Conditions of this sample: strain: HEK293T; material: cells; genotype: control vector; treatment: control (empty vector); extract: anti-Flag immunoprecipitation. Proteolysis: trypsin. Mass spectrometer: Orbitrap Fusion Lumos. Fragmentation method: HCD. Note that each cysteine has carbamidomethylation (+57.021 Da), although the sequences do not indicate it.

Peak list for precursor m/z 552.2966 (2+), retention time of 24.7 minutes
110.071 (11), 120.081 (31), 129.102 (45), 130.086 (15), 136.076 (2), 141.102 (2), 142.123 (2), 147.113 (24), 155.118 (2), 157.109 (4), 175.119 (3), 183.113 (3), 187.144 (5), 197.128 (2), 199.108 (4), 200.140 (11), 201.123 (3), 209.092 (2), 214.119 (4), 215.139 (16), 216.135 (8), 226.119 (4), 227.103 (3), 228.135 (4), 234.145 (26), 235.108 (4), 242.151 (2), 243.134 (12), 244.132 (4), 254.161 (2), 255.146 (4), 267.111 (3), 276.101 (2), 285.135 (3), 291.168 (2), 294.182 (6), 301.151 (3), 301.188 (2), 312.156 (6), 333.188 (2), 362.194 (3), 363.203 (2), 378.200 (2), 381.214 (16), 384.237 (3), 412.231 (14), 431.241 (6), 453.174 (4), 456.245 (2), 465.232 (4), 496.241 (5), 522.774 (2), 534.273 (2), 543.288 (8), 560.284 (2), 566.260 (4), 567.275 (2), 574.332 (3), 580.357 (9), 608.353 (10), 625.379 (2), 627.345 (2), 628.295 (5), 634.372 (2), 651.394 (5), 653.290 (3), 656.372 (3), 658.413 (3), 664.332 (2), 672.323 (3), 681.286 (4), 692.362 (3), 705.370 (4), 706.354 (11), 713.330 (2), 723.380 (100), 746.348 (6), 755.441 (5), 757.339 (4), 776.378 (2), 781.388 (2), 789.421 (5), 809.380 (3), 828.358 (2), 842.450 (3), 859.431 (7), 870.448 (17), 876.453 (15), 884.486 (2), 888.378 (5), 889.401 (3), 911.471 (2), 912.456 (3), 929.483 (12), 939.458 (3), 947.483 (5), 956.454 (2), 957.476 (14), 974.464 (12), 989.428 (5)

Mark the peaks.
[(147.113, "y1"), (234.145, "y2"), (381.214, "y3"), (496.241, "y4"), (692.362, "y6"), (947.483, "y9"), (254.161, "b2"), (412.231, "b4"), (255.146, "b5 2+"), (608.353, "b6"), (723.380, "b7"), (362.194, "b7 2+"), (870.448, "b8"), (957.476, "b9"), (129.102, "y1-H2O"), (130.086, "y1-NH3"), (216.135, "y2-H2O"), (363.203, "y3-H2O"), (929.483, "y9-H2O"), (705.370, "b7-H2O"), (706.354, "b7-NH3"), (384.237, "a4"), (580.357, "a6"), (842.450, "a8"), (543.288, "parent-H2O 2+"), (197.128, "int PV"), (235.108, "int FS"), (312.156, "int PVD"), (567.275, "int PSAPVD"), (120.081, "immonium F")]

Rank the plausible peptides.
RPSAPVDFSK (confidence 99%)
Another precursor seems to contribute: ITMEYSSSGK (2+, m/z 551.76): b2 215.139, y3 291.168, y4 378.200, y5 465.232, y6 628.295, y7 757.339, y8 888.378, y9 989.428